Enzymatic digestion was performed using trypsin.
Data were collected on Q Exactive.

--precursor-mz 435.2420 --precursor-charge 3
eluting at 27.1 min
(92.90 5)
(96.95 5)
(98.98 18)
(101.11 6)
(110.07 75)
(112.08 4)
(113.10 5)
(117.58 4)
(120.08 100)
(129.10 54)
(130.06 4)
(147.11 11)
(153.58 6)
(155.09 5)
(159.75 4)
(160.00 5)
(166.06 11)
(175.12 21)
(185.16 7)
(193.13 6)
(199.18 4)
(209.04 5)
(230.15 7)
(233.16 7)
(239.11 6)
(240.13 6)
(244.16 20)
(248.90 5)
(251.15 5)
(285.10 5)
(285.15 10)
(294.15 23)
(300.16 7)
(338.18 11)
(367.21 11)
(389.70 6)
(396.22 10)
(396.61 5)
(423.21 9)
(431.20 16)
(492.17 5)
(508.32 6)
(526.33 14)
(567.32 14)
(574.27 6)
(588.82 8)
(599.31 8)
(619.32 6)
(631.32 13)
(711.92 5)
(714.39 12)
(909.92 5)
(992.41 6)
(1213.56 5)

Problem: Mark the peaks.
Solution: 147.11 y1+ +K | 294.15 y2+ +M(ox) | 431.20 y3+ +H | 631.32 y5+ +SL | 389.70 y6++ +F | 526.33 b5+ | 129.10 y1-H2O+ | 230.15 y2-CH4SO+ | 367.21 y3-CH4SO+ | 567.32 y5-CH4SO+ | 714.39 y6-CH4SO+ | 240.13 b2-NH3+ | 120.08 b2-H2O++ | 396.22 b4-NH3+ | 508.32 b5-H2O+ | 101.11 a1+ | 251.15 LH internal | 285.10 HM(ox) internal | 285.15 QGV internal | 338.18 SLH internal | 110.07 immonium H

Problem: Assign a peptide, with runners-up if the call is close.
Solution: KQGVLFSLHM(ox)K
Confidence in the match: 99%

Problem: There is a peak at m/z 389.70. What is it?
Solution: The m/z 389.70 peak is y6++, meaning the last 6 residues (FSLHMK), charge 2+.

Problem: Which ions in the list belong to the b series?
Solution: b5.